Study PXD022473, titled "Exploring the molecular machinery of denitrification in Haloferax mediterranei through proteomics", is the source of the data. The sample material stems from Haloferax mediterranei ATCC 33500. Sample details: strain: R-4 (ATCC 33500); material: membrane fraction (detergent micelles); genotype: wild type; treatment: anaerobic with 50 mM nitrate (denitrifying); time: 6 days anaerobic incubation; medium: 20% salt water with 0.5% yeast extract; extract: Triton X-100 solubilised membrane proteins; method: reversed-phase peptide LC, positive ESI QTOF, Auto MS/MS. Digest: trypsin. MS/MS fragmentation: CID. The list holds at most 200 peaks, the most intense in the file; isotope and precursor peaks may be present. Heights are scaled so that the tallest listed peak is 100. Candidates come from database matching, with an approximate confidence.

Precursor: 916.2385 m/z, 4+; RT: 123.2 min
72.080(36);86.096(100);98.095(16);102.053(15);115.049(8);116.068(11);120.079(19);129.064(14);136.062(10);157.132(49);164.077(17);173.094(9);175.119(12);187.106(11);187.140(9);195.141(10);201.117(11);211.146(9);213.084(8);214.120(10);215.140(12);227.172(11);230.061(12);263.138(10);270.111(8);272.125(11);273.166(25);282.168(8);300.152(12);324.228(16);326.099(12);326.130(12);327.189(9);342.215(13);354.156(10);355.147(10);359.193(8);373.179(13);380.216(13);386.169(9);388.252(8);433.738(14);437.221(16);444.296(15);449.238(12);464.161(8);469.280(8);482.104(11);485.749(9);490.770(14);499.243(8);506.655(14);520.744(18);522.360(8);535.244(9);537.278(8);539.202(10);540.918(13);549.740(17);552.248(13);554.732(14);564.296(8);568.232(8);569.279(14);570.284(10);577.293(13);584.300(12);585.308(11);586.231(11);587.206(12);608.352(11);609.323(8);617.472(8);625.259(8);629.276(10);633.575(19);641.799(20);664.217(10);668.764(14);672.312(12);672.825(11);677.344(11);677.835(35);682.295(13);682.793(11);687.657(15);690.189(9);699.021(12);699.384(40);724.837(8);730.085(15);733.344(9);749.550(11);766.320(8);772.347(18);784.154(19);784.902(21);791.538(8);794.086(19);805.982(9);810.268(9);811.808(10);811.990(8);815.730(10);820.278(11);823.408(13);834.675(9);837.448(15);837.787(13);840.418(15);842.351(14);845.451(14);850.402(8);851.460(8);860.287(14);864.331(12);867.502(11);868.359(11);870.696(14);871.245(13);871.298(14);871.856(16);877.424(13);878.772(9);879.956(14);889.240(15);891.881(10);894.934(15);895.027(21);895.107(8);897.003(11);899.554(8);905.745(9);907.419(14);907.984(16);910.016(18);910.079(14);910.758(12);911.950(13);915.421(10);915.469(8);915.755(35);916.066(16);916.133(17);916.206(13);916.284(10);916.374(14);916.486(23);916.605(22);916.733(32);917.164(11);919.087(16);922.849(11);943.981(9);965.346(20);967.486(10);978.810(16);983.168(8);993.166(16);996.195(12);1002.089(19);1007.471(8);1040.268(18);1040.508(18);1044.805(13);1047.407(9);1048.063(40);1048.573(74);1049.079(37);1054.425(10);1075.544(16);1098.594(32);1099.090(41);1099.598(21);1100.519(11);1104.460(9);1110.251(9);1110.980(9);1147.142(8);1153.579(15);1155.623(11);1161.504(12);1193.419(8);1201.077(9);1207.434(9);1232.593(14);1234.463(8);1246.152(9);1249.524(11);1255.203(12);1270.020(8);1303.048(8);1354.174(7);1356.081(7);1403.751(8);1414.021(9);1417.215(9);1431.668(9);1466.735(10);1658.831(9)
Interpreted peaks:
mz,ion
72.080,imm(V)
86.096,imm(L/I)
157.132,a2
175.119,y1
272.125,internal AAE
300.152,b3
324.228,internal PLL
433.738,y8++
444.296,y4
584.300,b7
672.312,y12-NH3++
823.408,b10-NH3
840.418,b10
1040.508,b12
1048.063,y19++
1048.573,y19++ M+1
1049.079,y19++ M+2
1098.594,y20++
1099.090,y20++ M+1
1099.598,y20++ M+2
1153.579,b13
1232.593,y11
1246.152,y23-H2O++
1255.203,y23++
1466.735,b16
1658.831,y15
Top candidate: ALDGGGLANAAEIEALTPLLINIAQHNDGLHDLGVR
Confidence in the match: highly likely, 90%
Competing matches: -
Elemental formula: C159H261N47O52 | Theoretical neutral mass: 3660.9224 Da | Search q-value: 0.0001 | Taxon: Haloferax mediterranei | Measured neutral mass: 3660.925 Da | Residues whose order the peaks leave open: A1-D3, G4-L7, A8-A10, A11-E12, E14-L16, P18-I21, N22-Q25, H26-D28, G29-D32, L33-V35